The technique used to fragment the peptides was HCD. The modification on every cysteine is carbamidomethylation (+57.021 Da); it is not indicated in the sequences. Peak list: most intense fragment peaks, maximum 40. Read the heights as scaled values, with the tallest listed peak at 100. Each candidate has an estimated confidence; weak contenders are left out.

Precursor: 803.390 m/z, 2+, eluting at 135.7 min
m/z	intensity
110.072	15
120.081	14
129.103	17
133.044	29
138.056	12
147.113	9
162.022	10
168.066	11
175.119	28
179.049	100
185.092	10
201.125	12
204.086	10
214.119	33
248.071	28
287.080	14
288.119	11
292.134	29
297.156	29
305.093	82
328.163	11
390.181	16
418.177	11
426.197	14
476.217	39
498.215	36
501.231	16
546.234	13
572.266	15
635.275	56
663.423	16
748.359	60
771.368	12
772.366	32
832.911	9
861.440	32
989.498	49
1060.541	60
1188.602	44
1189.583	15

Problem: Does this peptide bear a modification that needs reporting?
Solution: No, there is none to report.

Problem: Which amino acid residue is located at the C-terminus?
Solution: Arginine [R].

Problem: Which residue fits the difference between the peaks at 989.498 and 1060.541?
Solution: The gap amounts to 71.043; the matching residue is alanine (A) at residue mass 71.037.

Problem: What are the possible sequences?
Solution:
  CSGLQAQILHCYR, probability 0.99

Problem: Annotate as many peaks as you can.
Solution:
| m/z | ion |
|---|---|
| 305.093 | b3 |
| 1060.541 | y8 |
| 748.359 | y5 |
| 635.275 | y4 |
| 989.498 | y7 |
| 1188.602 | y9 |
| 498.215 | y3 |
| 861.440 | y6 |
| 133.044 | a1 |
| 248.071 | b2 |
| 175.119 | y1 |
| 390.181 | a4 |
| 110.072 | imm(H) |
| 287.080 | b3-H2O |
| 546.234 | b5 |
| 418.177 | b4 |
| 328.163 | internal-QAQ |

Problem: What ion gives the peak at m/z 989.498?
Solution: The peak at m/z 989.498 belongs to y7, i.e. the last 7 residues (QILHCYR), charge 1+.

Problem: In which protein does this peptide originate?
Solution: MICOS complex subunit MIC25 (CHCHD6, Q9BRQ6), residues 197 to 209.